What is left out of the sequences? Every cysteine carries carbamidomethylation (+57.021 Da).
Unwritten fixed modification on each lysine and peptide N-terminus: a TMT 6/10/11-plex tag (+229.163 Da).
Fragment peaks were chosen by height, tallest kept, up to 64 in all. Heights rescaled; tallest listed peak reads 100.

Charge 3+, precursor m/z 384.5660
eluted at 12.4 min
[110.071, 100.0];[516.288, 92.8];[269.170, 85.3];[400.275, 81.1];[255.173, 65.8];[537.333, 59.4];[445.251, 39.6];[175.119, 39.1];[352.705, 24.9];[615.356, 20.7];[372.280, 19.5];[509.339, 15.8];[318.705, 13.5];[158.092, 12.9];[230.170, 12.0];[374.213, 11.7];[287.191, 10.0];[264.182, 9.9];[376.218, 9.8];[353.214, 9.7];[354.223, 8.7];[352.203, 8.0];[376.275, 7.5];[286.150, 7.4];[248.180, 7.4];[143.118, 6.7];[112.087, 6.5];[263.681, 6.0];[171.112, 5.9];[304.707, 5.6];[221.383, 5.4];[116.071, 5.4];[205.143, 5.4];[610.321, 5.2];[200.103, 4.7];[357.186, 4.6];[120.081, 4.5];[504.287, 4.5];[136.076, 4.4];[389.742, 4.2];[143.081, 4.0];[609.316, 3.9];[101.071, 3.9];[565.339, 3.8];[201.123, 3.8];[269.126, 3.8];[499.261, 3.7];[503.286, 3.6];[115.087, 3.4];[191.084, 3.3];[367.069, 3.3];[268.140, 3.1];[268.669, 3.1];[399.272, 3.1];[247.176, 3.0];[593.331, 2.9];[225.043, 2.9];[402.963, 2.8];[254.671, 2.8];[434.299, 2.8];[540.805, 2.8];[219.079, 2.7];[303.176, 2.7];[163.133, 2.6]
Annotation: 175.119 is y1 +R | 303.176 is y2 +Q | 374.213 is y3 +A | 445.251 is y4 +A | 516.288 is y5 +A | 615.356 is y6 +V | 287.191 is b1 +G | 400.275 is b2 +L | 537.333 is b3 +H | 269.170 is b3^2 | 318.705 is b4^2 +V | 354.223 is b5^2 +A | 389.742 is b6^2 +A | 158.092 is y1-17 | 286.150 is y2-17 | 357.186 is y3-17 | 499.261 is y5-17 | 372.280 is a2 | 509.339 is a3 | 115.087 is int. AA-28 | 143.081 is int. AA | 143.118 is int. VA-28 | 171.112 is int. VA | 200.103 is int. AQ | 101.071 is imm Q | 110.071 is imm H | 112.087 is imm R-17 | 230.170 is cleaved tag
Matches:
#1 GLHVAAAQR	confident, 99%
Modifications: only the fixed ones | Elemental formula: C47[13C]4H87N16[15N]O13 | Mass error: -1.0 ppm | Bonds covered: 8 of 8 | Order not fixed by the main ion series: none

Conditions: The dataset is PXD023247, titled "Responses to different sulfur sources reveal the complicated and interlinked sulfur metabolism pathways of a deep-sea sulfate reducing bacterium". The biological source of the sample is Oceanidesulfovibrio marinus. Sample conditions: run type: fraction series; strain: CS1; material: cells. The proteins had been digested by trypsin. Fragmentation was carried out by HCD, with Q Exactive Plus as the instrument.